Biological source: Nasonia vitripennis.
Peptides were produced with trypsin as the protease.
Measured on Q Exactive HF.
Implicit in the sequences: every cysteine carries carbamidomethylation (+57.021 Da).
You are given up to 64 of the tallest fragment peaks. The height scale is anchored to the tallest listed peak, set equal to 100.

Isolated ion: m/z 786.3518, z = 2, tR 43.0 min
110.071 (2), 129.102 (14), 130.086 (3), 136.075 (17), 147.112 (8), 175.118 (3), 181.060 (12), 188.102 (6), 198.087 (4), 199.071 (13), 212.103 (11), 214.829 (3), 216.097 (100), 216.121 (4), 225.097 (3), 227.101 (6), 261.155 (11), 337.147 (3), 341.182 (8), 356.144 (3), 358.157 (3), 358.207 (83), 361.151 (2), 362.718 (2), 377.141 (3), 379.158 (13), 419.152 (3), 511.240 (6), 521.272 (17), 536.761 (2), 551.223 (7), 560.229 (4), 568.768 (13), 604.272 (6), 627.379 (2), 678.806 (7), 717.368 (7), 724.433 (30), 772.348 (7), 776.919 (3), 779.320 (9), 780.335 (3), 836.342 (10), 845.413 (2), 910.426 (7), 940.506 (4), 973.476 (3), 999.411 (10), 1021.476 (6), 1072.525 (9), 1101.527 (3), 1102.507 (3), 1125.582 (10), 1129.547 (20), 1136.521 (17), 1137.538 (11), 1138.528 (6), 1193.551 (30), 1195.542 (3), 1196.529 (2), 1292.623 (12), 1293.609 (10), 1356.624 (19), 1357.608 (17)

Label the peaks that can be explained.
y1 (147.112), y2 (261.155), y3 (358.207), y4 (521.272), y7 (910.426), y9 (1136.521), y9^2 (568.768), y10 (1193.551), y11 (1356.624), y11^2 (678.806), b2 (216.097), b3 (379.158), y1-18 (129.102), y1-17 (130.086), y3-17 (341.182), y8-18 (1021.476), y8-18^2 (511.240), y9-64 (1072.525), y10-64 (1129.547), b2-18 (198.087), b2-17 (199.071), b3-18 (361.151), b4-17 (419.152), a2 (188.102), internal-PN (212.103), internal-PE (227.101), internal-PEE (356.144), internal-PEEM[Oxidation]LY (779.320), imm. Y (136.075)

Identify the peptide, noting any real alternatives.
SQYGPEEM[Oxidation]LYPNK (good)

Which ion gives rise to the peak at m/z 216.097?
m/z 216.097 is due to b2, that is, the first 2 residues (SQ), charge 1+.

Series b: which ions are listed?
b2 and b3.